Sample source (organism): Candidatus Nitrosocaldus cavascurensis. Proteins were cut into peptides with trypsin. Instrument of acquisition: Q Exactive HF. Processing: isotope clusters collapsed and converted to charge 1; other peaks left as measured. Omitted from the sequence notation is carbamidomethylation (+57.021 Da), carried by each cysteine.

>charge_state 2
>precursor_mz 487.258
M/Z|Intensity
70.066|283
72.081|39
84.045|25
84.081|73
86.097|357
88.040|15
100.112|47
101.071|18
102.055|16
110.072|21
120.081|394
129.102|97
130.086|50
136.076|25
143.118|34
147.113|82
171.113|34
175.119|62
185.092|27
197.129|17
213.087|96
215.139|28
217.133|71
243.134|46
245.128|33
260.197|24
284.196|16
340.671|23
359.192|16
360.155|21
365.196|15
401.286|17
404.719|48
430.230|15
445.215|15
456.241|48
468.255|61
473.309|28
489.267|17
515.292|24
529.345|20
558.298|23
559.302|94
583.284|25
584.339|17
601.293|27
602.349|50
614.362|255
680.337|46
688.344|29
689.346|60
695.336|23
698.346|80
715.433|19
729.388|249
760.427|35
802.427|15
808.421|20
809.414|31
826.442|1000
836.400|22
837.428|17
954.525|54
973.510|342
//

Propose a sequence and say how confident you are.
FPDVRPDK
Estimated probability: 99%

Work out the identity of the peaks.
- 147.113: y1
- 359.192: y3
- 515.292: y4
- 614.362: y5
- 729.388: y6
- 365.196: y6 2+
- 826.442: y7
- 245.128: b2
- 360.155: b3
- 129.102: y1-H2O
- 130.086: y1-NH3
- 809.414: y7-NH3
- 404.719: y7-H2O 2+
- 217.133: a2
- 973.510: prec
- 185.092: PD-CO internal
- 213.087: PD internal
- 468.255: PDVR internal
- 680.337: PDVRPD internal
- 70.066: immonium P
- 72.081: immonium V
- 84.081: immonium K-NH3
- 88.040: immonium D
- 120.081: immonium F

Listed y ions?
y1, y3, y4, y5, y6 and y7.

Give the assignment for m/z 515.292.
m/z 515.292 is assigned as y4, that is, the last 4 residues (RPDK), charge 1+.

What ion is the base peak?
m/z 826.442 represents y7, namely the last 7 residues (PDVRPDK), charge 1+.